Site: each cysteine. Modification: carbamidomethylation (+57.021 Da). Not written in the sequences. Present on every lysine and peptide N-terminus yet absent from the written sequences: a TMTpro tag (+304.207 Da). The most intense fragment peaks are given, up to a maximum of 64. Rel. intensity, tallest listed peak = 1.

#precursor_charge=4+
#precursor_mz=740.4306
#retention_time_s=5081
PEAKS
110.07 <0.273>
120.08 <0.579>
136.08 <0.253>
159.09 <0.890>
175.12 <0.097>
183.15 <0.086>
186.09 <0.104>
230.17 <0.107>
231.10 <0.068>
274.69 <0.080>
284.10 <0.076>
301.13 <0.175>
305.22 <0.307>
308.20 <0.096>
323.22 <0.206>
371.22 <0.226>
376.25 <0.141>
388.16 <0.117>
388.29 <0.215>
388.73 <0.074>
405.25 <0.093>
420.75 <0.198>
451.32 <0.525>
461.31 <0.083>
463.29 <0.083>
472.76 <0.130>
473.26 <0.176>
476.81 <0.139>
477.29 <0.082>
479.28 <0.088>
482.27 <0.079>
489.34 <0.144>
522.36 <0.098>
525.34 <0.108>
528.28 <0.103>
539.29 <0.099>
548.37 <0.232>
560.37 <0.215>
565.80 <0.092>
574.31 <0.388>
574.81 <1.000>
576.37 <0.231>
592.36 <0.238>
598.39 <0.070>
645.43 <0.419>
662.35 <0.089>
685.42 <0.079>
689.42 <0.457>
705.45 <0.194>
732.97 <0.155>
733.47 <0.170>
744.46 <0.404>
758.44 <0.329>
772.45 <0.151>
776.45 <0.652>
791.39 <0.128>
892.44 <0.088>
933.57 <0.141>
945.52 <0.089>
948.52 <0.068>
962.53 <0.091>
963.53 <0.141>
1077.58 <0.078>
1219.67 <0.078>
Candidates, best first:
- ASLPAPPLPGVNSSSETPPPLPPK - probable
Chemical formula: C123[13C]14H222N28[15N]4O39
Calculated monoisotopic mass: 2957.6723 Da
Precursor error: +7.1 ppm
Explained intensity: 25%
Backbone bonds with an ion: 9 of 23
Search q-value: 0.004
Protein match: WAS/WASL-interacting protein family member 3 (WIPF3, A6NGB9)
Location: 306-329
Neutral mass: 2957.693 Da
Ions assigned: {"y1 +K": 451.32, "y2 +P": 548.37, "y2^2": 274.69, "y3 +P": 645.43, "y3^2": 323.22, "y6^2 +PPL": 476.81, "y7^2 +P": 525.34, "b1 +A": 376.25, "b2 +S": 463.29, "b3 +L": 576.37, "b5 +PA": 744.46, "y16-18^2": 945.52, "internal-PPL": 308.20, "internal-PPLP": 405.25, "intact tag": 305.22}

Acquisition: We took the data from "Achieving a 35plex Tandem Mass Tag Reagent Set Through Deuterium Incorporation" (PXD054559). The sample was prepared from Homo sapiens. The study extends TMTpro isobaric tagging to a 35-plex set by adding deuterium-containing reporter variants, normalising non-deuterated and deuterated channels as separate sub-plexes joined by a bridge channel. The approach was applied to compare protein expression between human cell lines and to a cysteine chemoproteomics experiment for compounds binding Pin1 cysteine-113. Conditions of this sample: material: cells. Cleavage enzyme: trypsin. Fragmented using HCD.